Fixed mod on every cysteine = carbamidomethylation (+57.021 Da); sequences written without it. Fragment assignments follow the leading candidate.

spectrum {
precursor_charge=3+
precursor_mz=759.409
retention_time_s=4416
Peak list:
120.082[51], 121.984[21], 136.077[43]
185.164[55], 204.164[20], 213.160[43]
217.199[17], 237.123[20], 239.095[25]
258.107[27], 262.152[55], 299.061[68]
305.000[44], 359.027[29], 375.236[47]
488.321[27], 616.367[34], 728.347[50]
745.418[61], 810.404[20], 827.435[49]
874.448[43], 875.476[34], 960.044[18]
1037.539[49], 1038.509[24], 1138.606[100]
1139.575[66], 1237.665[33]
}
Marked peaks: 262.152 is y2 +SR; 375.236 is y3 +L; 488.321 is y4 +I; 616.367 is y5 +Q; 745.418 is y6 +E; 874.448 is y7 +E; 1037.539 is y8 +Y; 1237.665 is y10 +VT; 213.160 is b2 +LV; 185.164 is a2; 1138.606 is prec²⁺; 258.107 is int. EQ; 136.077 is immonium Y
Possible peptides:
* LVPGTSLSANVVTYEEQILSR	probable, 90%
Formula: C100H166N26O34
Theoretical neutral mass: 2275.2060 Da
Explained intensity: 53%
Bond coverage: 9 of 20
Taxon: Mycobacterium tuberculosis
Measured neutral mass: 2275.205 Da
Order not shown by the fragments: L1-V2, P3-V11, V12-T13, S20-R21

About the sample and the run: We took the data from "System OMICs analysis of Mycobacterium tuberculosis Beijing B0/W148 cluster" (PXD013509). The sample was obtained from Mycobacterium tuberculosis. Recorded for this sample: material: cells; medium: Middlebrook 7H9 with OADC; extract: whole-cell lysate, in-gel trypsin digest. The proteins had been digested by trypsin. Instrument used: Q Exactive.